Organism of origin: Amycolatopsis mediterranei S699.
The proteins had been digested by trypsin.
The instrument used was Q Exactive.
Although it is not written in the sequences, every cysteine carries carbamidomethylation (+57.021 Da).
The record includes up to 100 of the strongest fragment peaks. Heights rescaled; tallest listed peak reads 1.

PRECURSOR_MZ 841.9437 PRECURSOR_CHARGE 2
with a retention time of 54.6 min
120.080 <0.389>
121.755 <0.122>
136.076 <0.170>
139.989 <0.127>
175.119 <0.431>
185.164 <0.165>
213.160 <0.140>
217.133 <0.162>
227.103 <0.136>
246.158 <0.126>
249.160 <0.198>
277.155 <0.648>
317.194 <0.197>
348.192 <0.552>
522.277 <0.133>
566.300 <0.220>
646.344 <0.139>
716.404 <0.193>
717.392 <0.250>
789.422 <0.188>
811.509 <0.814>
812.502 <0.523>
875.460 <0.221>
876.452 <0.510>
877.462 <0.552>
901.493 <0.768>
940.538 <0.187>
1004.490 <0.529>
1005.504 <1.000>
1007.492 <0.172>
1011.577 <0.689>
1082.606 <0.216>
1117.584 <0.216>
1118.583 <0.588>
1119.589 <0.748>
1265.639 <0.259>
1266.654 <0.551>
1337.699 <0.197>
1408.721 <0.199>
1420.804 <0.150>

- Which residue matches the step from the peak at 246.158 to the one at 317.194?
  Measured gap 71.036 versus residue mass 71.037: a match to alanine (A).

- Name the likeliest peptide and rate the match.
  LYAAFLESAASELAAR
How sure: 0.99

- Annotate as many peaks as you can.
  120.080 (imm(F)) | 136.076 (imm(Y)) | 175.119 (y1) | 246.158 (y2) | 249.160 (a2) | 277.155 (b2) | 317.194 (y3) | 348.192 (b3) | 566.300 (b5) | 717.392 (y7) | 875.460 (y9) | 1117.584 (y11)